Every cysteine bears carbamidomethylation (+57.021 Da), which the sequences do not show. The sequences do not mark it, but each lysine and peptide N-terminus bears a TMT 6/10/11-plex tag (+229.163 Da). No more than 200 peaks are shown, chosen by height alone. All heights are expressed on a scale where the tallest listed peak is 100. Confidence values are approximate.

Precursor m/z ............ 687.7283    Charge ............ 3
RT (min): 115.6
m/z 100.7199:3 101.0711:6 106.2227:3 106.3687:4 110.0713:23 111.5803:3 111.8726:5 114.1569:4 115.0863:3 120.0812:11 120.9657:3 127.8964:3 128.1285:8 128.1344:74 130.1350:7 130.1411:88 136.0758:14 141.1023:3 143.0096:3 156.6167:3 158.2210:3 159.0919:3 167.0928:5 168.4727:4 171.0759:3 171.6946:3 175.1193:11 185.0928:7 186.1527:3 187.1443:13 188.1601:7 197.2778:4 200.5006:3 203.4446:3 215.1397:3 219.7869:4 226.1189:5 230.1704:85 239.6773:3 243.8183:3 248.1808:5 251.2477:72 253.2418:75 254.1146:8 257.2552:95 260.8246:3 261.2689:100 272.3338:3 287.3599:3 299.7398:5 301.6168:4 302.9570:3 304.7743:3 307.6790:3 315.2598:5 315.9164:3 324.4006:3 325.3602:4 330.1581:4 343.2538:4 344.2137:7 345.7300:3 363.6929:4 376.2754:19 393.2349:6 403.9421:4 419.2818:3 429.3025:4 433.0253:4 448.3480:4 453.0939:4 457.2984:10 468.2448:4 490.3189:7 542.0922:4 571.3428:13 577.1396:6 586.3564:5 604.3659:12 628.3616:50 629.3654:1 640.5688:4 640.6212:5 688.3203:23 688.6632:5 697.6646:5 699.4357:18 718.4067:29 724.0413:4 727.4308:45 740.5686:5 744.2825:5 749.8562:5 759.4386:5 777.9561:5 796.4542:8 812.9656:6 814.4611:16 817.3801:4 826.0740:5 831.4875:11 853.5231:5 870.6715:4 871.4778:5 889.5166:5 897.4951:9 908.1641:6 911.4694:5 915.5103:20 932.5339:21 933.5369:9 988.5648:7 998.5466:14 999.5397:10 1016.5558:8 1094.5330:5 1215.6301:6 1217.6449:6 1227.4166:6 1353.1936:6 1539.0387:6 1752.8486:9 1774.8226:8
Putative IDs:
#1 NINGVSTTITINNNK: almost certain
Modified residues: only the fixed ones
Precursor mass error: -0.0 ppm
Matched intensity: 42%
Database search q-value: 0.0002
From protein: Hemicentin (MGAL_10B039176, A0A8B6HCL2)
Position in protein: 2681-2695
Organism: Mytilus galloprovincialis
Residues whose order the peaks leave open: none
Labelled peaks:
  376.2754 y1
  490.3189 y2
  604.3659 y3
  718.4067 y4
  831.4875 y5
  932.5339 y6
  344.2137 b1
  457.2984 b2
  571.3428 b3
  628.3616 b4
  727.4308 b5
  814.4611 b6
  915.5103 b7
  1016.5558 b8
  796.4542 b6-H2O
  897.4951 b7-H2O
  998.5466 b8-H2O
  429.3025 a2
  699.4357 a5
  988.5648 a8
  230.1704 tag ion
  128.1285 reporter
  128.1344 reporter
  130.1350 reporter
  130.1411 reporter
  629.3654 b4 isotope
  933.5369 y6 isotope

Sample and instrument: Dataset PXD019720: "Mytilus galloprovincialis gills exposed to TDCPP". This sample is of Mytilus galloprovincialis origin. The sample: run type: fraction series; material: gills; mixed conditions: control, solvent control (acetone) and TDCPP 10 µg/L at 7 and 28 days; extract: high pH reversed-phase peptide fraction; fraction: fraction 7. Digestion was done with trypsin. Tandem mass spectra were obtained on LTQ Orbitrap Elite.